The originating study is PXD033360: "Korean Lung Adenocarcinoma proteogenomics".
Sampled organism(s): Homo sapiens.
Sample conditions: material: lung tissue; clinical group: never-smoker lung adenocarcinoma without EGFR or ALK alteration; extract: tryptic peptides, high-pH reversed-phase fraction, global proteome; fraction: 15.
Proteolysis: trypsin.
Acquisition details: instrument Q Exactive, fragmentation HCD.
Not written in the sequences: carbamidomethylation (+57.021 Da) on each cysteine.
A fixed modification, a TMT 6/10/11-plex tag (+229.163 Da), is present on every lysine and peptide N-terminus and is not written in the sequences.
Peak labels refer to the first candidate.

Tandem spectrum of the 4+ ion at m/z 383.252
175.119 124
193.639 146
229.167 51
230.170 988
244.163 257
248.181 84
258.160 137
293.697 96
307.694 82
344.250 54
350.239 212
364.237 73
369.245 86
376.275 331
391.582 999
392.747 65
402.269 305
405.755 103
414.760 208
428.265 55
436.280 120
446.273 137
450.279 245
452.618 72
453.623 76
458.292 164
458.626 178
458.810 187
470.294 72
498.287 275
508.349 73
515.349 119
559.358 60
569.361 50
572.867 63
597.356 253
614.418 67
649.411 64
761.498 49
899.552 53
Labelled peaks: b1++ 193.639, tag ion 230.170, b2++ 258.160, b3++ 307.694, b4++ 364.237, y1 376.275, y5++ 402.269, b5-H2O++ 405.755, b5++ 414.760, b6++ 450.279, y6++ 458.810, b2-NH3 498.287, y7++ 508.349, y2-NH3 515.349, y8++ 572.867, b3-NH3 597.356, y3-NH3 614.418, b6 899.552
Putative IDs:
#1 REVITAVRK [high]
Calculated monoisotopic mass: 1528.9819 Da; Matched intensity: 54%; Bond coverage: 7 of 8; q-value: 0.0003; From protein: Collagen alpha-3(VI) chain (COL6A3, P12111); Protein positions: 506-514; Protein's organism: Homo sapiens; Neutral mass: 1528.979 Da; Order taken from the database: V7-R8